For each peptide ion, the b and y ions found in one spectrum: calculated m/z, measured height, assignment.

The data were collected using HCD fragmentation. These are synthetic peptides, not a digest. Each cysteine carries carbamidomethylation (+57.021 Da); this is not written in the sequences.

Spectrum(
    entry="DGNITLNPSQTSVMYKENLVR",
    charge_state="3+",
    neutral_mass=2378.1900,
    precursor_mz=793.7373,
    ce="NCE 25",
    peak_list=[(173.056, 4, "b2"), (175.119, 3, "y1"), (274.187, 1, "y2"), (287.099, 50, "b3"), (400.183, 10, "b4"), (501.230, 10, "b5"), (501.314, 1, "y4"), (614.314, 4, "b6"), (619.832, 1, "y10^2"), (630.357, 2, "y5"), (728.357, 4, "b7"), (734.385, 2, "y12^2"), (758.452, 2, "y6"), (777.901, 5, "y13^2"), (826.427, 100, "y14^2"), (875.427, 6, "b16^2"), (883.449, 70, "y15^2"), (921.515, 3, "y7"), (939.991, 44, "y16^2"), (990.515, 92, "y17^2"), (1047.057, 12, "y18^2"), (1052.556, 6, "y8"), (1151.624, 2, "y9"), (1238.656, 3, "y10"), (1339.704, 3, "y11"), (1651.847, 2, "y14")]
)

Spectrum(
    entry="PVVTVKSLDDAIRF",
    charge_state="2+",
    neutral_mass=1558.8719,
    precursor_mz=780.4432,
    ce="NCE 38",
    peak_list=[(166.086, 3, "y1"), (197.128, 100, "b2"), (296.197, 33, "b3"), (322.187, 6, "y2"), (397.245, 22, "b4"), (435.271, 2, "y3"), (496.313, 2, "b5"), (506.309, 39, "y4"), (532.790, 10, "y9^2"), (582.325, 2, "y10^2"), (621.336, 32, "y5"), (632.848, 4, "y11^2"), (682.383, 4, "y12^2"), (697.904, 1, "b13^2"), (711.440, 1, "b7"), (731.917, 1, "y13^2"), (736.362, 9, "y6"), (849.446, 13, "y7"), (936.479, 54, "y8"), (1064.573, 48, "y9"), (1163.642, 22, "y10"), (1264.690, 33, "y11"), (1363.758, 14, "y12"), (1462.826, 2, "y13")]
)

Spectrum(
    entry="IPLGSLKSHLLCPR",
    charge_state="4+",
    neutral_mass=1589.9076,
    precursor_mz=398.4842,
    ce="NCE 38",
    peak_list=[(175.119, 22, "y1"), (211.144, 21, "b2"), (272.172, 39, "y2"), (398.218, 17, "y6^2"), (404.229, 1, "y10^3"), (432.202, 48, "y3"), (441.734, 9, "y7^2"), (467.279, 4, "b9^2"), (468.282, 2, "b5"), (505.782, 17, "y8^2"), (545.286, 93, "y4"), (562.324, 6, "y9^2"), (580.364, 1, "b11^2"), (605.840, 5, "y10^2"), (634.351, 20, "y11^2"), (658.370, 78, "y5"), (660.379, 8, "b12^2"), (690.893, 9, "y12^2"), (795.429, 53, "y6"), (882.461, 100, "y7"), (1010.556, 23, "y8"), (1123.641, 2, "y9"), (1210.672, 1, "y10"), (1267.694, 1, "y11")]
)

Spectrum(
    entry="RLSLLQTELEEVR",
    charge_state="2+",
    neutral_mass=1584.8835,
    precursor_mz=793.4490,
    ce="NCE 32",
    peak_list=[(175.119, 52, "y1"), (274.187, 100, "y2"), (403.230, 23, "y3"), (527.816, 5, "b9^2"), (592.338, 7, "b10^2"), (645.357, 21, "y5"), (711.451, 10, "b6"), (774.399, 5, "y6"), (875.447, 10, "y7"), (941.541, 35, "b8"), (1003.505, 14, "y8"), (1054.625, 14, "b9"), (1116.589, 14, "y9"), (1183.668, 36, "b10"), (1229.674, 5, "y10"), (1312.711, 90, "b11"), (1316.706, 20, "y11"), (1411.779, 16, "b12"), (1429.790, 21, "y12")]
)

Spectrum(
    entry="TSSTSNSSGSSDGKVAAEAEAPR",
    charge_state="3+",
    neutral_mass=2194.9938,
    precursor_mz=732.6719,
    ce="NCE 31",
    peak_list=[(175.119, 12, "y1"), (189.087, 58, "b2"), (272.172, 14, "y2"), (343.209, 15, "y3"), (377.167, 8, "b4"), (472.251, 17, "y4"), (543.289, 27, "y5"), (549.799, 12, "y11^2"), (672.331, 35, "y6"), (722.855, 51, "y15^2"), (727.324, 33, "b16^2"), (743.368, 58, "y7"), (766.371, 73, "y16^2"), (809.887, 44, "y17^2"), (814.405, 86, "y8"), (827.364, 13, "b18^2"), (866.908, 91, "y18^2"), (910.424, 39, "y19^2"), (913.474, 59, "y9"), (960.948, 54, "y20^2"), (1004.464, 100, "y21^2"), (1098.590, 20, "y11")]
)

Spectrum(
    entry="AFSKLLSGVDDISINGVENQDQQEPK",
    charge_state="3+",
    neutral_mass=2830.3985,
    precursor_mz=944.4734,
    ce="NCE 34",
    peak_list=[(147.113, 27, "y1"), (219.113, 15, "b2"), (244.166, 100, "y2"), (315.166, 8, "y5^2"), (373.208, 11, "y3"), (434.240, 9, "b4"), (501.267, 15, "y4"), (547.324, 32, "b5"), (629.325, 20, "y5"), (660.408, 41, "b6"), (744.352, 32, "y6"), (747.440, 19, "b7"), (872.411, 19, "y7"), (903.530, 24, "b9"), (923.483, 13, "b18^2"), (986.454, 39, "y8"), (1018.557, 10, "b10"), (1115.496, 68, "y9"), (1133.584, 41, "b11"), (1214.565, 13, "y10"), (1246.668, 15, "b12"), (1271.586, 34, "y11"), (1333.700, 15, "b13"), (1385.629, 35, "y12")]
)

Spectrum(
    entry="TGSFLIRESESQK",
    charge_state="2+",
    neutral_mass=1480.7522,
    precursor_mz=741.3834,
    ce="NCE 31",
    peak_list=[(147.113, 67, "y1"), (159.076, 20, "b2"), (246.108, 30, "b3"), (275.171, 20, "y2"), (362.203, 69, "y3"), (393.177, 17, "b4"), (491.246, 9, "y4"), (506.261, 18, "b5"), (545.299, 4, "y9^2"), (560.785, 8, "b10^2"), (578.278, 21, "y5"), (604.301, 13, "b11^2"), (618.833, 16, "y10^2"), (619.345, 14, "b6"), (662.349, 39, "y11^2"), (668.331, 3, "b12^2"), (690.859, 26, "y12^2"), (707.321, 13, "y6"), (775.446, 16, "b7"), (863.422, 38, "y7"), (904.489, 22, "b8"), (976.506, 40, "y8"), (991.521, 20, "b9"), (1089.590, 29, "y9"), (1120.563, 100, "b10"), (1207.595, 64, "b11"), (1236.658, 7, "y10"), (1335.654, 75, "b12")]
)

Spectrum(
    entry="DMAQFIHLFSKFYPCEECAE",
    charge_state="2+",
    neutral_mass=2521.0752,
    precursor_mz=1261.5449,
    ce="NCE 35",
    peak_list=[(148.060, 4, "y1"), (219.098, 4, "y2"), (247.075, 21, "b2"), (318.112, 19, "b3"), (379.128, 16, "y3"), (446.170, 32, "b4"), (508.171, 4, "y4"), (593.239, 44, "b5"), (637.213, 3, "y5"), (706.323, 15, "b6"), (733.368, 3, "b12^2"), (797.244, 2, "y6"), (843.382, 39, "b7"), (894.297, 100, "y7"), (908.887, 3, "y14^2"), (943.442, 3, "b15^2"), (956.466, 31, "b8"), (1007.963, 2, "b16^2"), (1057.360, 15, "y8"), (1072.484, 3, "b17^2"), (1103.534, 20, "b9"), (1138.511, 3, "y18^2"), (1152.500, 3, "b18^2"), (1190.566, 6, "b10"), (1318.661, 8, "b11"), (1465.730, 4, "b12"), (1628.793, 6, "b13")]
)

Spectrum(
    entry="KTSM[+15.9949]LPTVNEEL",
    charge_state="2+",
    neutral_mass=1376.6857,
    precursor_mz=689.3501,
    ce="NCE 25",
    peak_list=[(132.102, 24, "y1"), (230.150, 5, "b2"), (261.145, 24, "y2"), (390.187, 7, "y3"), (437.739, 3, "b8^2"), (464.217, 12, "b4"), (494.760, 22, "b9^2"), (504.230, 23, "y4"), (559.282, 89, "b10^2"), (577.301, 100, "b5"), (603.298, 4, "y5"), (623.803, 55, "b11^2"), (674.354, 9, "b6"), (704.346, 3, "y6"), (775.402, 25, "b7"), (801.399, 49, "y7"), (874.470, 99, "b8"), (914.483, 6, "y8"), (988.513, 40, "b9"), (1117.556, 53, "b10"), (1246.598, 12, "b11")]
)

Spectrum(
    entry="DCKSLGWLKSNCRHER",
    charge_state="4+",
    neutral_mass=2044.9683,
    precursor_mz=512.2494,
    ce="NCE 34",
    peak_list=[(175.119, 42, "y1"), (276.065, 11, "b2"), (299.164, 1, "y4^2"), (304.162, 3, "y2"), (362.846, 7, "y8^3"), (379.180, 2, "y5^2"), (400.540, 11, "y9^3"), (404.160, 1, "b3"), (436.201, 4, "y6^2"), (441.220, 11, "y3"), (462.567, 7, "y10^3"), (479.717, 59, "y7^2"), (481.574, 16, "y11^3"), (491.192, 3, "b4"), (519.269, 9, "y12^3"), (543.765, 100, "y8^2"), (548.279, 32, "y13^3"), (590.978, 31, "y14^3"), (597.322, 2, "y4"), (600.307, 62, "y9^2"), (644.321, 6, "y15^3"), (645.319, 3, "b11^2"), (661.297, 4, "b6"), (693.346, 9, "y10^2"), (721.857, 27, "y11^2"), (778.399, 8, "y12^2"), (821.915, 12, "y13^2"), (847.377, 3, "b7")]
)

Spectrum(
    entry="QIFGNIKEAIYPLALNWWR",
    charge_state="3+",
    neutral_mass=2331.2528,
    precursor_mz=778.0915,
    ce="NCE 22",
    peak_list=[(175.119, 3, "y1"), (242.150, 13, "b2"), (361.198, 5, "y2"), (387.706, 1, "y5^2"), (389.218, 3, "b3"), (423.224, 1, "y6^2"), (446.240, 1, "b4"), (465.756, 1, "b8^2"), (479.767, 1, "y7^2"), (501.274, 6, "b9^2"), (528.293, 100, "y8^2"), (547.278, 7, "y3"), (557.816, 7, "b10^2"), (560.283, 2, "b5"), (609.825, 43, "y9^2"), (639.348, 16, "b11^2"), (661.320, 16, "y4"), (673.367, 7, "b6"), (687.874, 6, "b12^2"), (744.417, 4, "b13^2"), (766.406, 5, "y12^2"), (774.405, 23, "y5"), (779.935, 9, "b14^2"), (801.462, 1, "b7"), (830.454, 2, "y13^2"), (836.477, 3, "b15^2"), (845.442, 24, "y6"), (886.996, 1, "y14^2"), (893.499, 1, "b16^2"), (930.504, 1, "b8"), (944.017, 1, "y15^2"), (958.526, 12, "y7"), (972.528, 6, "y16^2"), (986.538, 3, "b17^2"), (1001.541, 4, "b9"), (1046.062, 29, "y17^2"), (1055.578, 81, "y8"), (1079.578, 1, "b18^2"), (1102.604, 1, "y18^2"), (1114.625, 16, "b10"), (1218.642, 12, "y9"), (1277.689, 17, "b11"), (1331.726, 1, "y10"), (1402.763, 1, "y11"), (1531.806, 1, "y12")]
)

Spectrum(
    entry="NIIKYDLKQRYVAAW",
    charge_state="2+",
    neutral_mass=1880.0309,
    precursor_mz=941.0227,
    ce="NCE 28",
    peak_list=[(205.097, 14, "y1"), (228.134, 100, "b2"), (341.218, 40, "b3"), (767.941, 67, "b12^2"), (770.917, 25, "y12^2"), (803.459, 38, "b13^2"), (827.459, 51, "y13^2"), (838.978, 85, "b14^2"), (893.463, 21, "y7"), (1134.642, 24, "y9"), (1249.669, 31, "y10"), (1412.732, 42, "y11"), (1540.827, 37, "y12")]
)

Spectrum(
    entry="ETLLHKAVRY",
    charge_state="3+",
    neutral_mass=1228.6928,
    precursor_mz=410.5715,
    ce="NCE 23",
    peak_list=[(182.081, 4, "y1"), (231.098, 4, "b2"), (254.648, 3, "y4^2"), (318.695, 23, "y5^2"), (338.182, 3, "y2"), (387.224, 100, "y6^2"), (437.251, 11, "y3"), (443.767, 90, "y7^2"), (500.309, 83, "y8^2"), (508.288, 23, "y4"), (524.817, 16, "b9^2"), (550.832, 30, "y9^2"), (594.325, 1, "b5"), (636.383, 13, "y5"), (773.442, 1, "y6")]
)

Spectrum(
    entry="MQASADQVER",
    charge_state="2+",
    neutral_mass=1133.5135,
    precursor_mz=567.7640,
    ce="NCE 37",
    peak_list=[(175.119, 55, "y1"), (260.106, 39, "b2"), (304.162, 11, "y2"), (331.143, 9, "b3"), (403.230, 15, "y3"), (531.289, 42, "y4"), (646.315, 19, "y5"), (717.353, 20, "y6"), (804.385, 39, "y7"), (875.422, 100, "y8")]
)